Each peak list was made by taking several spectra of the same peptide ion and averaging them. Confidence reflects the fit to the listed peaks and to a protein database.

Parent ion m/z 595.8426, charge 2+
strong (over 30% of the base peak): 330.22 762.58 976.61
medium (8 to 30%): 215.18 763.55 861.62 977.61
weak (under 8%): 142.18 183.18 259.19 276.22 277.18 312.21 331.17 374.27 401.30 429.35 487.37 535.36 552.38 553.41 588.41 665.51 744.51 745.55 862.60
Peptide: TIDVPIYITR
Probability: 99%
Chemical formula: C55H91N13O16
Monoisotopic mass: 1189.6707 Da
Share of listed intensity explained: 94%
Residues whose order the peaks leave open: T1-I2, Y7-I8, T9-R10
Ions assigned: 762.58 = y6 | 976.61 = y8 | 330.22 = b3 | 763.55 = y6 13C | 215.18 = b2 | 861.62 = y7 | 977.61 = y8 13C | 552.38 = y4 | 862.60 = y7 13C | 401.30 = a4 | 665.51 = y5 | 745.55 = y6-NH3 | 312.21 = b3-H2O | 276.22 = y2 | 259.19 = y2-NH3 | 535.36 = y4-NH3 | 429.35 = b4 | 553.41 = y4 13C | 744.51 = y6-H2O

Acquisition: Sample source (organism): Zea mays. Method used for fragmentation: HCD. Fragment tolerance: 0.5 m/z.